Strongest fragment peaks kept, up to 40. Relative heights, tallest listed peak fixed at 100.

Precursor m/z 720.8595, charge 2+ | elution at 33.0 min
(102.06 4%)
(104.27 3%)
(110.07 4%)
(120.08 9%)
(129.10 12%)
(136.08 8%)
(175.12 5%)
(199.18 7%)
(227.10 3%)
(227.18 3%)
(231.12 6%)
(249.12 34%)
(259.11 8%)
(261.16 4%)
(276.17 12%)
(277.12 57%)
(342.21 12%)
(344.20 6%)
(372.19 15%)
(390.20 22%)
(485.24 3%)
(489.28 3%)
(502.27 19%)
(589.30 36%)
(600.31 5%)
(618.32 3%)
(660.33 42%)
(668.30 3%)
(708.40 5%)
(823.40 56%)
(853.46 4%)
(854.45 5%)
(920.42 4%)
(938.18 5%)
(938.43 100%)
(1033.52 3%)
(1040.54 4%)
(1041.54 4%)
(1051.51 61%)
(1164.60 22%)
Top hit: EFLLDYASPQ(deam)TR
How sure: 95%
Other candidates: none close
Modified residues: deamidation on Q10
Monoisotopic mass: 1439.6933 Da
Protein: Iron-only hydrogenase maturation protein HydG (SAMN02745219_01259, A0A1M6ENG3)
Residues the ladder does not order: E1-F2, P9-Q10
Peak annotations: 102.06 a1+, 120.08 immonium F, 136.08 immonium Y, 175.12 y1+, 199.18 int(LL-CO), 227.10 int(PQ(deam)), 227.18 int(LL), 249.12 a2+, 259.11 b2-H2O+, 261.16 int(FL), 276.17 y2+, 277.12 b2+, 342.21 int(LLD), 372.19 b3-H2O+, 390.20 b3+, 485.24 y4-NH3+, 502.27 y4+, 589.30 y5+, 600.31 b5-H2O+, 618.32 b5+, 660.33 y6+, 823.40 y7+, 920.42 y8-H2O+, 938.43 y8+, 1051.51 y9+, 1164.60 y10+

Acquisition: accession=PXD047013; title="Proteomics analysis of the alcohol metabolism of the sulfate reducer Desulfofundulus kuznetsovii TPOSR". This one is from Desulfofundulus sp. TPOSR. Experimental condition: strain: TPOSR (DSM 110707); genome: GCF_011393055.1; material: cells; treatment: methanol (20 mM) as electron donor; time: mid-exponential phase. The proteins were cleaved with trypsin. Mass spectrometer: Orbitrap Exploris 480. Fragmentation method: HCD.